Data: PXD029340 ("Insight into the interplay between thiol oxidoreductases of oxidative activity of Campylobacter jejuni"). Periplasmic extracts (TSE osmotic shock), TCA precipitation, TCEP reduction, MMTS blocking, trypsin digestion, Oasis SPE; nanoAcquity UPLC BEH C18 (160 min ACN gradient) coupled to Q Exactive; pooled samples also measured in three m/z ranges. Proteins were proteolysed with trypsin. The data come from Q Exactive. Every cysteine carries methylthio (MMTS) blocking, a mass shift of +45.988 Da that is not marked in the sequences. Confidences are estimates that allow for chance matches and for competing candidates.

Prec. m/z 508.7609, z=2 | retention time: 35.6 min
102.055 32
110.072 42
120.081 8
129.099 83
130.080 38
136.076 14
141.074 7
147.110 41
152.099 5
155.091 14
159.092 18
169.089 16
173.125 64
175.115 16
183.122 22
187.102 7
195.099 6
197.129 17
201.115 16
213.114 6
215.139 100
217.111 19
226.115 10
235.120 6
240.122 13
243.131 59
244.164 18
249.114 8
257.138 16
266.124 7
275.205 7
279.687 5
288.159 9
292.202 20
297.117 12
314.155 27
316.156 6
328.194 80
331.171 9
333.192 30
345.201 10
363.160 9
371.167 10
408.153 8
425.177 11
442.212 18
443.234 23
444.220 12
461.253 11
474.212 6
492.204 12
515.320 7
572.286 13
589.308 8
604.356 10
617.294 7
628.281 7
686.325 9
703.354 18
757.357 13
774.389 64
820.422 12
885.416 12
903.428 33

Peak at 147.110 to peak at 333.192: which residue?
For a gap of 186.082, the match is tryptophan (W), with residue mass 186.079.

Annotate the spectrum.
147.110 = y1; 333.192 = y2; 461.253 = y3; 589.308 = y4; 703.354 = y5; 774.389 = y6; 903.428 = y7; 243.131 = b2; 444.220 = y3-NH3; 572.286 = y4-NH3; 686.325 = y5-NH3; 757.357 = y6-NH3; 885.416 = y7-H2O; 215.139 = a2; 371.167 = int NQQ; 102.055 = imm(E); 159.092 = imm(W)

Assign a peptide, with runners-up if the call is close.
LEANQQWK
Conf.: 99%
Runners-up: none

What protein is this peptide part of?
5-hydroxyisourate hydrolase (uraH, A0A5Y8YAI3), residues 48 to 55.

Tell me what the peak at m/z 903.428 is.
At m/z 903.428: y7, corresponding to the last 7 residues (EANQQWK), charge 1+.